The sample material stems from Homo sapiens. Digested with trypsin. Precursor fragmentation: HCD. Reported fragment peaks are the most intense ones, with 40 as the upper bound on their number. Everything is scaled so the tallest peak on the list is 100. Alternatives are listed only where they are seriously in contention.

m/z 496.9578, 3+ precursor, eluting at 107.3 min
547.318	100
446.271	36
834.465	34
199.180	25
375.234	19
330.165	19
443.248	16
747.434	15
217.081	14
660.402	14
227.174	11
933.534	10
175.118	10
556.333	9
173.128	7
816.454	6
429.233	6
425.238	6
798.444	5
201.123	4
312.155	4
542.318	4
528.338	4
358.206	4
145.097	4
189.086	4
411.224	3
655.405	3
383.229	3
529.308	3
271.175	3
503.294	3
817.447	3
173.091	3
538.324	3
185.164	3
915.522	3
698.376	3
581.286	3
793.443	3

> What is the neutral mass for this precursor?
Neutral mass: 1487.852 Da; formula: (m/z − 1.00728) × 3.

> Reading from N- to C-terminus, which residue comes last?
Arginine, R.

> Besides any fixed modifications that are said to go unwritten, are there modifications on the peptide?
Yes. Reportable: deamidation on Q4.

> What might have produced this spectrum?
* LISQ[+0.9840]IVSSITASLR, very strong, 99%

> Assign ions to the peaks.
547.318,y(5)
446.271,y(4)
834.465,y(8)
199.180,a(2)
375.234,y(3)
330.165,int(ISQ[+0.9840])
443.248,b(4)
747.434,y(7)
217.081,int(SQ[+0.9840])
660.402,y(6)
227.174,b(2)
933.534,y(9)
175.118,y(1)
556.333,b(5)
173.128,int(IS-CO)
816.454,y(8)-H2O
429.233,int(SQ[+0.9840]IV)
425.238,b(4)-H2O
201.123,int(IS)
312.155,int(ISQ[+0.9840]-H2O)
528.338,a(5)
358.206,y(3)-NH3
145.097,int(TA-CO)
189.086,int(SQ[+0.9840]-CO)
655.405,b(6)
529.308,y(5)-H2O
271.175,y(2)-NH3
173.091,int(TA)
538.324,b(5)-H2O
915.522,y(9)-H2O

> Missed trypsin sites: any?
No, none.

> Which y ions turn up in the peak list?
y1, y3, y4, y5, y6, y7, y8 and y9.

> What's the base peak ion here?
m/z 547.318: y(5), the last 5 residues (TASLR), charge 1+.

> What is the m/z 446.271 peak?
That's y(4) at m/z 446.271, in other words the last 4 residues (ASLR), charge 1+.